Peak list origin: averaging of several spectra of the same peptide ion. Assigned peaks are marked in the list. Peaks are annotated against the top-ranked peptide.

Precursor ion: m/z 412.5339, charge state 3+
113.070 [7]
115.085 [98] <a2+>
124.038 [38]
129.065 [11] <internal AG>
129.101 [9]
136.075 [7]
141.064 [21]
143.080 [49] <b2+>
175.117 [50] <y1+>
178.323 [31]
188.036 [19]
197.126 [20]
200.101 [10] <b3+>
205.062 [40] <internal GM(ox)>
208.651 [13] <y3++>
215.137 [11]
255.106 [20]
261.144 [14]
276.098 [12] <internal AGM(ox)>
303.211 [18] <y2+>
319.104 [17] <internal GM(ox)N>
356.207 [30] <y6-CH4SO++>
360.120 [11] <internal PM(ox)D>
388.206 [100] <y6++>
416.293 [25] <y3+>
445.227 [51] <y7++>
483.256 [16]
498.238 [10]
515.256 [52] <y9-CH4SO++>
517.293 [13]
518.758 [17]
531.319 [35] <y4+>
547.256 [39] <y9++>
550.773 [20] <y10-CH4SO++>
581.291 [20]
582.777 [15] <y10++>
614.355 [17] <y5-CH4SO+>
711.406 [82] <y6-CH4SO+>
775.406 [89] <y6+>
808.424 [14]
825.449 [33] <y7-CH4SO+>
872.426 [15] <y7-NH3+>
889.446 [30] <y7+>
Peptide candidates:
- AAGM(ox)NPM(ox)DLKR	secure
Mods: oxidation on M4 and oxidation on M7
Elemental formula: C49H86N16O17S2
Intensity explained: 77%
Backbone bonds with an ion: 9 of 10

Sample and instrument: Material from Escherichia coli was analysed. The fragments were produced by HCD.